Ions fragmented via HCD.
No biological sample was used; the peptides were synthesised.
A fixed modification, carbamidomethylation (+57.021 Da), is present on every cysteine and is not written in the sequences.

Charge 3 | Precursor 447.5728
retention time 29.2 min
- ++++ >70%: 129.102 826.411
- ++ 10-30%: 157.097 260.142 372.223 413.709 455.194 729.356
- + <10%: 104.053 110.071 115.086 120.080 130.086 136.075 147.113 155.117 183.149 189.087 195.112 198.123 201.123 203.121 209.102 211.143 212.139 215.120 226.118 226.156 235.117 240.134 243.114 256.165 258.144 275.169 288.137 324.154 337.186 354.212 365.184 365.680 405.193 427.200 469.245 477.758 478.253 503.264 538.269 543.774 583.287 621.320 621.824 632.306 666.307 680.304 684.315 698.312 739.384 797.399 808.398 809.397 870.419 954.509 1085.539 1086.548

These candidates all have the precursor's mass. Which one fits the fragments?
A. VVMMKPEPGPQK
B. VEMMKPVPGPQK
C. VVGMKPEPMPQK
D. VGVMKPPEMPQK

Candidate D. In terms of matched b and y ions, the counts are 4 for A, 4 for B, 13 for C and 15 for D.

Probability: 0.99
Ions assigned:
* 147.113 = y_1
* 275.169 = y_2
* 372.223 = y_3
* 503.264 = y_4
* 632.306 = y_5
* 729.356 = y_6
* 365.184 = y_6^2
* 826.411 = y_7
* 413.709 = y_7^2
* 954.509 = y_8
* 477.758 = y_8^2
* 1085.539 = y_9
* 621.320 = y_11^2
* 157.097 = b_2
* 256.165 = b_3
* 130.086 = y_1-NH3
* 258.144 = y_2-NH3
* 354.212 = y_3-H2O
* 808.398 = y_7-H2O
* 405.193 = y_7-NH3^2
* 469.245 = y_8-NH3^2
* 129.102 = a_2
* 195.112 = int. PP
* 198.123 = int. PQ-CO
* 226.118 = int. PQ
* 226.156 = int. KP
* 260.142 = int. MK
* 288.137 = int. GVM
* 324.154 = int. PPE
* 455.194 = int. PPEM
* 680.304 = int. PPEMPQ
* 104.053 = immonium M
* 621.824 = y_11^2 13C
* 1086.548 = y_9 13C